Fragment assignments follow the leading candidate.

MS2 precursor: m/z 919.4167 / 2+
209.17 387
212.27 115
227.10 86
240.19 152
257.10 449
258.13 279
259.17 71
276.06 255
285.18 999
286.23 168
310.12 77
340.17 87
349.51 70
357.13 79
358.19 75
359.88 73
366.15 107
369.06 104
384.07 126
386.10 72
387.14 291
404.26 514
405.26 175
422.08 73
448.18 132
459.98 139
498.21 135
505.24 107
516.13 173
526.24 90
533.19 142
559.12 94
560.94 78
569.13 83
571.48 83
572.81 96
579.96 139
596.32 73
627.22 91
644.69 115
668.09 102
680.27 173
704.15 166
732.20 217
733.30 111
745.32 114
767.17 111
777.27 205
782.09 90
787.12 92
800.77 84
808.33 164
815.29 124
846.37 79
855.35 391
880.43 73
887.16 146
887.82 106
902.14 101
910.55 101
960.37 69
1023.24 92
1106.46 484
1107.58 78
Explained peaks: 276.06 is y2 +EK | 533.19 is y4 +QE | 680.27 is y5 +F | 767.17 is y6 +S | 880.43 is y7 +L | 505.24 is y8(2+) +E | 1106.46 is y9 +P | 777.27 is y12(2+) +HM[+15.9949]Y | 285.18 is b2 +HF | 422.08 is b3 +H | 569.13 is b4 +M[+15.9949] | 732.20 is b5 +Y | 846.37 is b13(2+) | 387.14 is y3-18 | 516.13 is y4-17 | 404.26 is b3-18 | 257.10 is a2 | 704.15 is a5 | 910.55 is precursor-18(2+) | 733.30 is b5 iso1 | 1107.58 is y9 iso1
Best match: HFHM[+15.9949]YPELSFQEEK [99%]
Modifications: oxidation on M4
Elemental formula: C84H116N20O25S
Mass error: +2.6 ppm
Explained intensity: 48%
Backbone bonds with an ion: 11 of 13
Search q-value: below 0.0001
Protein's organism: Bacillus subtilis
Neutral mass: 1836.819 Da
Order taken from the database: H1-F2, Q11-E12

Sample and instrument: Sample source (organism): Bacillus subtilis subsp. subtilis NCIB 3610 = ATCC 6051 = DSM 10. The proteins were cleaved with trypsin. Fragmentation | HCD. Fragments were measured at unit resolution, so match them within 0.5 m/z.